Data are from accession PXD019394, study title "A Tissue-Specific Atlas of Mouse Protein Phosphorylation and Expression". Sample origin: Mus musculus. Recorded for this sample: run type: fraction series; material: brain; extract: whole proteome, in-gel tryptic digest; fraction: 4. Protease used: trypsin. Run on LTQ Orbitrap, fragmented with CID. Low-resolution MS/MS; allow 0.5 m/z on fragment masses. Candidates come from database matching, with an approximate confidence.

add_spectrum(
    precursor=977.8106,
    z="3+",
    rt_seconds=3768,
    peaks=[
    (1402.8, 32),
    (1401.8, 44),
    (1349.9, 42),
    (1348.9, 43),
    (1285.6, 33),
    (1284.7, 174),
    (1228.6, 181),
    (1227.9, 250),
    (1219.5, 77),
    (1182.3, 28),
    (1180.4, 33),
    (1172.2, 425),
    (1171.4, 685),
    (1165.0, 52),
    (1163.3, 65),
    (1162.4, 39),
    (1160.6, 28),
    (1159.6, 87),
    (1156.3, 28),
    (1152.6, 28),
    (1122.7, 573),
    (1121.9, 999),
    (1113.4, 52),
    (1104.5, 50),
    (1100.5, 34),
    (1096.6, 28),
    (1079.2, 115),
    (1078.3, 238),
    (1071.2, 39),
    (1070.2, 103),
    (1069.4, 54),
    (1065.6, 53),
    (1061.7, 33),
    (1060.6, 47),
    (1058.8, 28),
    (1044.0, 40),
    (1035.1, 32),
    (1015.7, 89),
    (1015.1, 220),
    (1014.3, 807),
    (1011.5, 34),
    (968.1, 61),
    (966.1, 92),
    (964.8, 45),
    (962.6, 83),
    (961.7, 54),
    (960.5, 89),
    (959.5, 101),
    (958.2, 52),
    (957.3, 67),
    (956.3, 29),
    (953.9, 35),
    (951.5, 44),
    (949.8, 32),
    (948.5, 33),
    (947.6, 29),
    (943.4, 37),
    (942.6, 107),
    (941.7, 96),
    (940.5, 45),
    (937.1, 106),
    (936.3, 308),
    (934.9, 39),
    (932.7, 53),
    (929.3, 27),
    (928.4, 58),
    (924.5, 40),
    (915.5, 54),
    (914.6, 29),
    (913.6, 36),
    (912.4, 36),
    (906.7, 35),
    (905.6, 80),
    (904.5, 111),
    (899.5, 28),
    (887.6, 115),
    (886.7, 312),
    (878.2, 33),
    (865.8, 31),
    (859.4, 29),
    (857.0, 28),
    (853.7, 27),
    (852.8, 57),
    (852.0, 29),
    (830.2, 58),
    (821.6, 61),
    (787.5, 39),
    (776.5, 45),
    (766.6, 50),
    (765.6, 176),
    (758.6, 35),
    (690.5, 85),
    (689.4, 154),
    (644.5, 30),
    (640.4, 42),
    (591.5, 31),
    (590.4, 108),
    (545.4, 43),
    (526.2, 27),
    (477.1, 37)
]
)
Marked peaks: y19^2 (1121.9), y17^2 (1014.3), y20^2 (1171.4), y15^2 (936.3), y21^2 (1227.9), y18^2 (1078.3), y12^2 (765.6), y22^2 (1284.7), b6 (689.4), b8 (904.5), b5 (590.4), b11 (1159.6), b6 isotope (690.5), b8 isotope (905.6), b10 (1060.6), b7 (776.5), y5 (640.4), y8 (1011.5), b10 isotope (1061.7), b5 isotope (591.5), b11 isotope (1160.6)
First choice: YAELLVSQGVVNQ[+0.9840]PEYEEEISKYDK
Confidence in the match: uncertain, 45%
Runners-up: YAELLVSQGVVN[+0.9840]QPEYEEEISKYDK [uncertain, 45%]
Taxon: Mus musculus
Precursor neutral mass: 2930.410 Da